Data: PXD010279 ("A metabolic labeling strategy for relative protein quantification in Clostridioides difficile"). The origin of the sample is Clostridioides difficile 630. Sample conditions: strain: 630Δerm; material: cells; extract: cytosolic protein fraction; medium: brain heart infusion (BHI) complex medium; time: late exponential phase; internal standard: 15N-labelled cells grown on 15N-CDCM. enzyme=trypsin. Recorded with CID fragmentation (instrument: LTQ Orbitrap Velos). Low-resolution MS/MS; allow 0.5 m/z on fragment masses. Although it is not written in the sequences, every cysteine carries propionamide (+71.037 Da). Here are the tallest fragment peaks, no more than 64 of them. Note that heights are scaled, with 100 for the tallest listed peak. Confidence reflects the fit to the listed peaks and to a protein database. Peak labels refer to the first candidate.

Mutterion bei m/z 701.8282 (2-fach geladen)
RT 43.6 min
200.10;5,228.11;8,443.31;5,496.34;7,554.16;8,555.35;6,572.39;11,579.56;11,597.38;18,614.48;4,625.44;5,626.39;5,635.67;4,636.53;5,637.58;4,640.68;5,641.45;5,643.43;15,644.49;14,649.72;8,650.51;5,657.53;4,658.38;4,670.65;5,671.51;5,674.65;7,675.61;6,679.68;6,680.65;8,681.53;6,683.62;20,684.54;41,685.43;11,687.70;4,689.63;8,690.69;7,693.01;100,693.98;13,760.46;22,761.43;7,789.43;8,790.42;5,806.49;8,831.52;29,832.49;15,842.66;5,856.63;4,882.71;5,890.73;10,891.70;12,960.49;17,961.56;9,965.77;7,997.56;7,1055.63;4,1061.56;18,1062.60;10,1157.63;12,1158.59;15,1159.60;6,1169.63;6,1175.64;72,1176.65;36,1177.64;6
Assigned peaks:
- 228.11: b2
- 443.31: b4
- 496.34: y4
- 572.39: b5
- 579.56: y10-18^2
- 597.38: y5
- 625.44: b6-18
- 643.43: b6
- 693.01: p-18^2
- 760.46: y6
- 761.43: y6 M+1
- 789.43: b7-17
- 790.42: b7-17 M+1
- 806.49: b7
- 831.52: y7
- 832.49: y7 M+1
- 960.49: y8
- 961.56: y8 M+1
- 1061.56: y9
- 1062.60: y9 M+1
- 1157.63: y10-18
- 1158.59: y10-17
- 1159.60: y10-17 M+1
- 1169.63: b10
- 1175.64: y10
- 1176.65: y10 M+1
ID: NINTEAYTFDSK (very high)
Modified residues: none
Elemental formula: C61H91N15O23
Explained intensity: 62%
Bond coverage: 8 of 11
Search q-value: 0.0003
Organism: Clostridioides difficile
Measured neutral mass: 1401.642 Da